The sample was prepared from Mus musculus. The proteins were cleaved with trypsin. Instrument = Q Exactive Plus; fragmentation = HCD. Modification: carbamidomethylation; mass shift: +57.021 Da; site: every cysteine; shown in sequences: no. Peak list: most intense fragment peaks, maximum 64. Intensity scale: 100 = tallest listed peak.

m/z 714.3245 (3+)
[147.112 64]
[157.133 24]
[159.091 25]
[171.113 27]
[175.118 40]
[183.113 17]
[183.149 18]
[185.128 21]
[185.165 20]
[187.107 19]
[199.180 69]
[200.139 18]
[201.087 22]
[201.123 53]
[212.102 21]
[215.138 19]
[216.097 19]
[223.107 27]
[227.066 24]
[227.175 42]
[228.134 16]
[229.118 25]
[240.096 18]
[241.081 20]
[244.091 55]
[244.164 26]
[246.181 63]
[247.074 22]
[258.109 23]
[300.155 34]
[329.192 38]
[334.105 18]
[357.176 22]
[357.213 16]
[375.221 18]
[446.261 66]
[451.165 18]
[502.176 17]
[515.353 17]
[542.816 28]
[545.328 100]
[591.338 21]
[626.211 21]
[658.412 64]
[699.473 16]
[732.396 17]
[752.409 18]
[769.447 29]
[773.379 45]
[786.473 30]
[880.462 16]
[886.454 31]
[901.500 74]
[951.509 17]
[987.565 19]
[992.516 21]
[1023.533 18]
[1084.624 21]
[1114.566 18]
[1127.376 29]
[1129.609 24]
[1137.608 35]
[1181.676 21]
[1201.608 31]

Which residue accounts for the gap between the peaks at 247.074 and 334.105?
The spacing comes out at 87.031. That corresponds to serine (S), residue mass 87.032.

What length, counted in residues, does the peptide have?
The peptide is 18 residues long.

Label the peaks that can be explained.
147.112 y1 +K, 246.181 y2 +V, 375.221 y3 +E, 446.261 y4 +A, 545.328 y5 +V, 658.412 y6 +I, 786.473 y7 +Q, 901.500 y8 +D, 1129.609 y10 +DI, 247.074 b2 +MD, 334.105 b3 +S, 626.211 b5 +YE, 1127.376 b9, 357.213 y3-H2O, 769.447 y7-NH3, 300.155 internal-VAE, 357.176 internal-IDQ, 502.176 internal-QEED

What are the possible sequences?
MDSYEQEEDIDQIVAEVK (99%)

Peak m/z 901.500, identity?
The ion y8 accounts for m/z 901.500: the last 8 residues (DQIVAEVK), charge 1+.

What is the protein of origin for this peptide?
Amyloid-beta A4 precursor protein-binding family A member 1 (Apba1, B2RUJ5), residues 265 to 282.